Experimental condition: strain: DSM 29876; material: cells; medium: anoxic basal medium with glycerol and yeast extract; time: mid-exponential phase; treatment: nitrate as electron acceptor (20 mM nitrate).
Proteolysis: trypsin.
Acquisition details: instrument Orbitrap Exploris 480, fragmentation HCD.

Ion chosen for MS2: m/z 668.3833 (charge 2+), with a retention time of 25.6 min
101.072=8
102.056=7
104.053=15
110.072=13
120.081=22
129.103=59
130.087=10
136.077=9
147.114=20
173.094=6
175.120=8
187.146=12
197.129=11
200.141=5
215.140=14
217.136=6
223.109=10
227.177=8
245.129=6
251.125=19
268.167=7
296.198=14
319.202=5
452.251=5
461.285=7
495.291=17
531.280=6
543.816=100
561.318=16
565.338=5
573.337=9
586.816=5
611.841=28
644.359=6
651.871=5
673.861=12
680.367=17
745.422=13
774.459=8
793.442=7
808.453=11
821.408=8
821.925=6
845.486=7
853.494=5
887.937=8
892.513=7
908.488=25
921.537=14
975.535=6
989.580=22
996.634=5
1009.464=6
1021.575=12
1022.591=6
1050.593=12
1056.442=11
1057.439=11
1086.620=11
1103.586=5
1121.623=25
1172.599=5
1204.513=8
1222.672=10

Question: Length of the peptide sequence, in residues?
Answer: Residues: 12.

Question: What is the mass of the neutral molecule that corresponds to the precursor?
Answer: The neutral mass is 1334.752 Da, from (m/z − 1.00728) × 2.

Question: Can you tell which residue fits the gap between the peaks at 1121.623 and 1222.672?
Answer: The difference is 101.049, which corresponds to threonine (T), residue mass 101.048.

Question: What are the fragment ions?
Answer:
  102.056 E immonium
  120.081 F immonium
  129.103 y1-H2O
  130.087 y1-NH3
  147.114 y1
  187.146 a2
  197.129 b2-H2O
  215.140 b2
  268.167 b3-H2O
  452.251 y4
  561.318 y10++
  565.338 y5
  586.816 b11-NH3++
  611.841 y11++
  808.453 y7
  921.537 y8
  1050.593 y9
  1121.623 y10
  1222.672 y11

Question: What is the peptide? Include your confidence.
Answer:
1) ITAELDKLTGFK, confident, 99%

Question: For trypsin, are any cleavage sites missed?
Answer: Count: 1. Location: after K7.

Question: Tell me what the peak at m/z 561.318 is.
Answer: For m/z 561.318, the assignment is y10++: the last 10 residues (AELDKLTGFK), charge 2+.